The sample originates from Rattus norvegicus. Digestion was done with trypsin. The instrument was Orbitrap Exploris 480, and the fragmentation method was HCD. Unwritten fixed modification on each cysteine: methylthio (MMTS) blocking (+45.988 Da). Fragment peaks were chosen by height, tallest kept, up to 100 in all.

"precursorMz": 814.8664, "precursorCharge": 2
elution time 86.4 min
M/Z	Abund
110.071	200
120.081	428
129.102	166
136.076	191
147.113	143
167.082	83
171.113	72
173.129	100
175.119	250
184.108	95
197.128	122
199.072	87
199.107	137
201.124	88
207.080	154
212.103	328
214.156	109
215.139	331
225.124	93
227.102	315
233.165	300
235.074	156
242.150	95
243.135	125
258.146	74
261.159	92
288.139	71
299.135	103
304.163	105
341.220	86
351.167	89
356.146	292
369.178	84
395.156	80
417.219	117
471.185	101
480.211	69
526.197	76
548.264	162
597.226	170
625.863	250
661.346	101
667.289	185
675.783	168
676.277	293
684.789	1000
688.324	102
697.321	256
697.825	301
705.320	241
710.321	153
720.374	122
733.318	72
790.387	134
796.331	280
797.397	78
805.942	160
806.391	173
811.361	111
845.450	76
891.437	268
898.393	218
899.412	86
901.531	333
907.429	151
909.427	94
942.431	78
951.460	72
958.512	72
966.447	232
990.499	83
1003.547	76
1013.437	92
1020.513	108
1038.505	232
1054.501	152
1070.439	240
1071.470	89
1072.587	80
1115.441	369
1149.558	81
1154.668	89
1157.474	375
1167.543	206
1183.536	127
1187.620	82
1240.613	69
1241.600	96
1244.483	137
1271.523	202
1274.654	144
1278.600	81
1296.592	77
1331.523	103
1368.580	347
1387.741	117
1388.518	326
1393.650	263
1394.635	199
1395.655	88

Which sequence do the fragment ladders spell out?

Neutral precursor mass: 1627.718 Da, from m/z 814.8664 at charge 2+.

From the C-terminus, the y series, with water plus one proton (19.018) as its origin:
y1 175.119: +156.101 = R
y3 395.156: +220.037 = a gap, perhaps A + C(+45.99)
y4 526.197: +131.041 = M
y5 597.226: +71.029 = A
y6 710.321: +113.095 = L/I
y7 811.361: +101.040 = T
y8 898.393: +87.032 = S
y9 1013.437: +115.044 = D
y10 1070.439: +57.002 = G
y11 1157.474: +87.035 = S
y12 1271.523: +114.049 = N
y13 1368.580: +97.057 = P
End of the y ladder to MH+: 260.15 = a gap, perhaps F + L/I

The steps fix [260.15 Da]PNSGDSTLAM[220.037 Da]R, where a mass stands for residues that they leave open. Mass does not tell L from I, so L stands for either.

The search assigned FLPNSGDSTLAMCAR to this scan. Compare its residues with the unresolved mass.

260.15 Da is FL, whose residues add up to 260.152.
220.037 Da is C[Methylthio]A, whose residues add up to 220.034.
Calculated mass 1627.716 Da; observed 1627.718 Da.

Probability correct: 0.99
Assignments: {"684.789": "y13(2+)", "120.081": "imm(F)", "1157.474": "y11", "1368.580": "y13", "233.165": "a2", "676.277": "y13-17(2+)", "175.119": "y1", "1070.439": "y10", "898.393": "y8", "1271.523": "y12", "597.226": "y5", "675.783": "y13-18(2+)", "710.321": "y6", "417.219": "internal TLAM", "811.361": "y7", "299.135": "internal PNS", "471.185": "internal PNSGD", "1013.437": "y9", "261.159": "b2", "395.156": "y3", "526.197": "y4"}
Further peaks fit a co-eluting peptide: ELGSECGIEFDEEK (2+, m/z 815.83): y1 147.113, b2 243.135, y5 667.289, y6 796.331, y8 966.447, y9 1115.441, y10 1244.483